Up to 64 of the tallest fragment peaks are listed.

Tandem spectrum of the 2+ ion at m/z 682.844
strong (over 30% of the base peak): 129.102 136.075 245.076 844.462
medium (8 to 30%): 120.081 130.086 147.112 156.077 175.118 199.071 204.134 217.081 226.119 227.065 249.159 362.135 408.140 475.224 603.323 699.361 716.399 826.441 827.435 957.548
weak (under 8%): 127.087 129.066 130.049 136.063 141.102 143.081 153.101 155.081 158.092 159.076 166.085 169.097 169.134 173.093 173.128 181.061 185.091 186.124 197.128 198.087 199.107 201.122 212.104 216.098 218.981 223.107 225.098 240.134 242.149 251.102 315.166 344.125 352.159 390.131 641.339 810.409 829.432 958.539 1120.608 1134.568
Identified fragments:
y1-H2O+: 129.102
imm(Y): 136.075
y7+: 844.462
b2+: 245.076
y6+: 716.399
b3+: 408.140
y2+: 204.134
y8+: 957.548
y7-NH3+: 827.435
b2-H2O+: 227.065
y1+: 147.112
y5+: 603.323
y1-NH3+: 130.086
a2+: 217.081
y2-H2O+: 186.124
int IQ: 242.149
b3-H2O+: 390.131
y9+: 1120.608
y3-H2O+: 315.166
Leading candidate: EDYIQLRNEGK, 0.99
Modifications: none | Chemical formula: C58H93N17O21 | Calculated mass: 1363.6732 Da | Bond coverage: 7 of 10 | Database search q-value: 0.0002 | Neutral mass: 1363.673 Da

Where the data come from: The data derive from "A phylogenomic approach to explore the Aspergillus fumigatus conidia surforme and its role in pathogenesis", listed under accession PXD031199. Sample details: material: conidial surface peptides (trypsin shaving); medium: potato dextrose agar. Peptides were generated by digestion with trypsin. Acquired on Q Exactive HF.